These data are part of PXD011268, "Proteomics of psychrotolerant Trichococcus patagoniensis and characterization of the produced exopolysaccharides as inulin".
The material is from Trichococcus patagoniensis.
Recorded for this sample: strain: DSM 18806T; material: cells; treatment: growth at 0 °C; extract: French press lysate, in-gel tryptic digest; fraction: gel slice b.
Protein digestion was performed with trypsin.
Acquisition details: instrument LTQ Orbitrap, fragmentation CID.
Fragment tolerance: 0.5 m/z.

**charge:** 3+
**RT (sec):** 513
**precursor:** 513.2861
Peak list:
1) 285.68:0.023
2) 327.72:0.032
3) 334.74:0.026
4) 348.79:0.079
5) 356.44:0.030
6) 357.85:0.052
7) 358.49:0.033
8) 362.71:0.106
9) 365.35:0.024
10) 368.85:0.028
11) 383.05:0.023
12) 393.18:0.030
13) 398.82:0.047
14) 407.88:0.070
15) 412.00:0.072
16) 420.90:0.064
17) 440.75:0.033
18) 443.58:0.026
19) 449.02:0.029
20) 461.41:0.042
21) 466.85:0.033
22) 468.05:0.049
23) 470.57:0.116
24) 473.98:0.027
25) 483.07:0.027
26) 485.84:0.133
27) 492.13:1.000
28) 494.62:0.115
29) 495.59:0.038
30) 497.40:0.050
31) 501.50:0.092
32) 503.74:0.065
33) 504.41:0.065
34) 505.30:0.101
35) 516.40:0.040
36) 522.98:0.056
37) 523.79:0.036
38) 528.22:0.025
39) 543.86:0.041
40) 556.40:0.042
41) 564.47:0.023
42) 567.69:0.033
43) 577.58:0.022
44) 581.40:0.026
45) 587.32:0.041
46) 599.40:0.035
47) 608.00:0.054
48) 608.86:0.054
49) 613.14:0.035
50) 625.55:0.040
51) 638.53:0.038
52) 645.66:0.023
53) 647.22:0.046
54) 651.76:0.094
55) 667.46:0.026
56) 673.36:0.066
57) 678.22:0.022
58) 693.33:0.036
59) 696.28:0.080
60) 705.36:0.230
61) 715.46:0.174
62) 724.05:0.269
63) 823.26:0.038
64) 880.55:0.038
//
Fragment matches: 715.46 (y6), 362.71 (b7++), 880.55 (b9 +VG), 505.30 (b10-H2O++ or y9-H2O++)
Top candidate: TGVRPNVVGM(ox)HARK [very likely]
PTMs: oxidation on M10
Chemical formula: C64H112N24O18S
Calculated monoisotopic mass: 1536.8307 Da
Error: +3.7 ppm
Intensity explained: 9%
Bonds covered: 3 of 13
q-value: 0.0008
Organism: Trichococcus patagoniensis
Residues whose order the peaks leave open: T1-V7, M10-K14